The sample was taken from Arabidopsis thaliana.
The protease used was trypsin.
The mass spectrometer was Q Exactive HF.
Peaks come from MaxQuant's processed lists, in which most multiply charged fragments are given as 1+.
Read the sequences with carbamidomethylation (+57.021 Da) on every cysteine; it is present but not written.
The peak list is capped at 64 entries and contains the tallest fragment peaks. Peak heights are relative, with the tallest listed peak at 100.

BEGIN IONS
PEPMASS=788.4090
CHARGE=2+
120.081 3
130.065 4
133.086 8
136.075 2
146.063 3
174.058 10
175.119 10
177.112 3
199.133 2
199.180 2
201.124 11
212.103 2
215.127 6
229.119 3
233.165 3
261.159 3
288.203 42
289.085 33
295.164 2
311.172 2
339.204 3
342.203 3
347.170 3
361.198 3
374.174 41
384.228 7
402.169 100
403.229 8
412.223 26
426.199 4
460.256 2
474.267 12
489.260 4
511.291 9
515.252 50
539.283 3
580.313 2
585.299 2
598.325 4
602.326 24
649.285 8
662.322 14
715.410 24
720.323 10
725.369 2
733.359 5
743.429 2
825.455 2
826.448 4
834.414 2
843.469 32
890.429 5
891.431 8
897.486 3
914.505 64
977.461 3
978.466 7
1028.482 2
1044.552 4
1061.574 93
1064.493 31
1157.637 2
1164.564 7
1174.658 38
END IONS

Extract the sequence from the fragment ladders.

Precursor m/z 788.4090 at 2+ works out to 1574.803 Da neutral mass.

For the y series, read from the C-terminus and start from water plus a proton (19.018):
y1 175.119: +156.101 = R
y2 288.203: +113.084 = L/I
y3 403.229: +115.026 = D
y4 474.267: +71.038 = A
y5 602.326: +128.059 = Q
y6 715.410: +113.084 = L/I
y7 843.469: +128.059 = Q
y8 914.505: +71.036 = A
y9 1061.574: +147.069 = F
y10 1174.658: +113.084 = L/I
The gap from the last y ion to the whole peptide (MH+) is 401.15, which corresponds to unidentified residues

Beginning at a proton (1.007), read the b ions from the N-terminus:
b1 174.058: +173.051 = M with the terminal +42.01
b2 289.085: +115.027 = D
b3 402.169: +113.084 = L/I
b4 515.252: +113.083 = L/I
b5 662.322: +147.070 = F
b6 733.359: +71.037 = A

The spectrum matches [Acetyl]-MDILFAQIQADLR, whose calculated mass is 1574.813 Da. Caveat: nothing in these steps tells L from I.

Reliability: strong
What each peak is: 120.081 is F immonium | 146.063 is a1 | 174.058 is b1 | 175.119 is y1 | 201.124 is int DI-28 | 229.119 is int DI | 233.165 is int LF-28 | 261.159 is int LF | 288.203 is y2 | 289.085 is b2 | 342.203 is int DIL | 347.170 is int FAQ | 374.174 is a3 | 402.169 is b3 | 403.229 is y3 | 460.256 is int LFAQ | 474.267 is y4 | 515.252 is b4 | 585.299 is y5-17 | 602.326 is y5 | 662.322 is b5 | 715.410 is y6 | 733.359 is b6 | 825.455 is y7-18 | 826.448 is y7-17 | 843.469 is y7 | 897.486 is y8-17 | 914.505 is y8 | 1044.552 is y9-17 | 1061.574 is y9 | 1157.637 is y10-17 | 1174.658 is y10